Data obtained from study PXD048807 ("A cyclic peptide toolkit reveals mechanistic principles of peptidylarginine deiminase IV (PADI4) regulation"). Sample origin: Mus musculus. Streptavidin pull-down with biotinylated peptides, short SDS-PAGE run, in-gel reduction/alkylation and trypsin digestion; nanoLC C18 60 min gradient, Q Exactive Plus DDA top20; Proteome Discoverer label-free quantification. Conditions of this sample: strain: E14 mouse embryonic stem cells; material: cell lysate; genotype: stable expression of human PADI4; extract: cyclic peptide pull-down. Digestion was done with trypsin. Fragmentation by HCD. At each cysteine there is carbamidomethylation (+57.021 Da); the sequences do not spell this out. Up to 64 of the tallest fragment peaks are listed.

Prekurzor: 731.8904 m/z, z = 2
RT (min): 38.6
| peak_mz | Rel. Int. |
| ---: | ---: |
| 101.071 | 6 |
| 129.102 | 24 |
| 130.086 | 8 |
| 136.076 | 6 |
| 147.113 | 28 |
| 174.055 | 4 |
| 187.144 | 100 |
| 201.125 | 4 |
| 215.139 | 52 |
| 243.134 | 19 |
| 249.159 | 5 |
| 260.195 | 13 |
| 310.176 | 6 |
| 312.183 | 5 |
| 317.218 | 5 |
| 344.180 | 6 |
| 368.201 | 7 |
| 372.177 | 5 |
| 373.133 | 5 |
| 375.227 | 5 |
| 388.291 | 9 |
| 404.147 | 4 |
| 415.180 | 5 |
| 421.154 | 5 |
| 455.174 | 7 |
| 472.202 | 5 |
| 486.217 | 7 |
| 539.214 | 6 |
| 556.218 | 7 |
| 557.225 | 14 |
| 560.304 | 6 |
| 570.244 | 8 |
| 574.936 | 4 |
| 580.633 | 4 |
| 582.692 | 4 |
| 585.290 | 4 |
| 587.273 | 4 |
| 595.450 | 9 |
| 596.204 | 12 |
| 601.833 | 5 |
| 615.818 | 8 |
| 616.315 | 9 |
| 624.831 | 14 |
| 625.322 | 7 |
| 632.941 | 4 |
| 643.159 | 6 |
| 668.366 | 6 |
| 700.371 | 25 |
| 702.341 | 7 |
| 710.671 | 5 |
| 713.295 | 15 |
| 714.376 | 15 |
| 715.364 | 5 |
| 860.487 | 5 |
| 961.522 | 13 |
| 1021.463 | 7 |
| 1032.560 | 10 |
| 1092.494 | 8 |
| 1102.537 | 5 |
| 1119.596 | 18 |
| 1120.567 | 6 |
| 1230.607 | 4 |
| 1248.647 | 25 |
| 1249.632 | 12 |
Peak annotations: y1+ +K (147.113), y2+ +L (260.195), y3+ +K (388.291), y7+ (860.487), y8+ +T (961.522), y9+ +A (1032.560), y10+ +S (1119.596), y10++ (560.304), y11+ +E (1248.647), y11++ (624.831), b2+ +TI (215.139), b3+ +E (344.180), y1-H2O+ (129.102), y1-NH3+ (130.086), y11-H2O++ (615.818), y11-NH3++ (616.315), b6-H2O+ (585.290), a2+ (187.144), int. IE (243.134), Imm-Q (101.071)
Best hit: TIESATQQTDKLK [secure]
Precursor error: -0.8 ppm; Cleavages seen: 8 of 12; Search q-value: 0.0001; Source protein: Signal recognition particle subunit SRP72 (Srp72, F8VQC1); Location: 100-112; Organism: Mus musculus; Neutral mass: 1461.766 Da